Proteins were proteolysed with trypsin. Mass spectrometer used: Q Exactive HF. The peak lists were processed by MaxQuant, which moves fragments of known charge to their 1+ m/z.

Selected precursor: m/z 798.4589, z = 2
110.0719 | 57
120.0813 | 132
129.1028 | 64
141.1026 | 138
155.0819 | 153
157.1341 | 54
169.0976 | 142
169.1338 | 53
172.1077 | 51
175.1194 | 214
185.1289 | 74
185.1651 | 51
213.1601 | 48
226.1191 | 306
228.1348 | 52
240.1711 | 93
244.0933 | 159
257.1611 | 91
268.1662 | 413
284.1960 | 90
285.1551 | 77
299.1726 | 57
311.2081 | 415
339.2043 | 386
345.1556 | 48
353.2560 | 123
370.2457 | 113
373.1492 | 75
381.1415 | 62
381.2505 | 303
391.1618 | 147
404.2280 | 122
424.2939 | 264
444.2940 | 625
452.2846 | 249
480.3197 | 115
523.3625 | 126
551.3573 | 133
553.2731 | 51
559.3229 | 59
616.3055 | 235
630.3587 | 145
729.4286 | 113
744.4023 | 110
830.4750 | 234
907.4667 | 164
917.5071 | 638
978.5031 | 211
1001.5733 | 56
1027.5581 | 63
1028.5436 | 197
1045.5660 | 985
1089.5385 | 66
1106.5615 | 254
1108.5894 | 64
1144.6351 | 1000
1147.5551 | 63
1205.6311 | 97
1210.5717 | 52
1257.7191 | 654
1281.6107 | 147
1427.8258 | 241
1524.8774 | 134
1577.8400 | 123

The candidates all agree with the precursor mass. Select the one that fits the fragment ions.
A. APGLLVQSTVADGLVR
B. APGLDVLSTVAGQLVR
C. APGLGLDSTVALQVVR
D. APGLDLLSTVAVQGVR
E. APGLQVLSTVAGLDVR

Pick A, APGLLVQSTVADGLVR. b and y ions with a match: 17 for A, 7 for B, 7 for C, 7 for D and 12 for E.

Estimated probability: 99%
Peak assignments: 1144.64: y11; 1045.57: y10; 1257.72: y12; 917.51: y9; 444.29: y4; 311.21: a4; 268.17: int(PGL); 339.20: b4; 226.12: b3; 381.25: int(PGLL); 424.29: a5; 452.28: b5; 1427.83: y14; 830.48: y8; 175.12: y1; 1028.54: y10-17; 244.09: int(ADG); 155.08: int(PG); 630.36: y6; 169.10: b2; 141.10: a2; 1524.88: y15; 551.36: b6; 523.36: a6; 480.32: int(PGLLV); 729.43: y7; 370.25: y3-17; 257.16: y2-17; 284.20: int(GLL); 1027.56: y10-18; 559.32: y5; 228.13: int(VQ); 185.17: int(LV-28); 213.16: int(LV)